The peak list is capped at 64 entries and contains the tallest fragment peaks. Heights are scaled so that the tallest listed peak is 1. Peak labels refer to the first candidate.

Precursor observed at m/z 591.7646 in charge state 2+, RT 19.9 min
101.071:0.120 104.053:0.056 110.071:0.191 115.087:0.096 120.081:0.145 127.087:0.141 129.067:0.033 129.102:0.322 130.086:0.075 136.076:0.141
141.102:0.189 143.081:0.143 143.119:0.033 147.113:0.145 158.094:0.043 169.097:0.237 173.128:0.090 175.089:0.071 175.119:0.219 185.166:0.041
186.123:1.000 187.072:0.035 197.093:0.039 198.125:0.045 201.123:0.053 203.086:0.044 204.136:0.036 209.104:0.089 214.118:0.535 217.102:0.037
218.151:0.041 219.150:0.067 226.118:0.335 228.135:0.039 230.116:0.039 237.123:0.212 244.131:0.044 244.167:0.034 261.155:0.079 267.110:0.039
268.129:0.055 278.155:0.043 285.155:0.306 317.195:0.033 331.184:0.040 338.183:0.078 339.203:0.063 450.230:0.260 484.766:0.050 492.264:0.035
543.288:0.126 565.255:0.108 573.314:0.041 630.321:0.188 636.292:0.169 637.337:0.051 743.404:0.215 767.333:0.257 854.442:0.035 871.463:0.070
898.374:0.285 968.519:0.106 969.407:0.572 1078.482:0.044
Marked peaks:
y1 175.12
y4 450.23
y5 565.26
y6 636.29
y7 767.33
y8 898.37
y9 969.41
b2 214.12
b3 285.16
y1-NH3 158.09
b2-NH3 197.09
b3-NH3 268.13
a2 186.12
int. AM-CO 175.09
int. AD 187.07
int. AM 203.09
imm. M 104.05
Ranked matches: {"NVAMMADSTSR": "99%"}
PTMs: none; Chemical formula: C45H79N15O18S2; Calculated monoisotopic mass: 1181.5169 Da; Explained intensity: 47%; Bond coverage: 7 of 10; Order not fixed by the main ion series: N1-V2, S8-S10

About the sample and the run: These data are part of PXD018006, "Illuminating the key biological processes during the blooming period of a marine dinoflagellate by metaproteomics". Sample: Prorocentrum donghaiense. Sample conditions: material: cells (field phytoplankton); setting: coastal sea, dinoflagellate bloom area; extract: tryptic peptides, high-pH reversed-phase fraction. Cleaved with trypsin. Acquisition details: instrument Q Exactive HF, fragmentation HCD.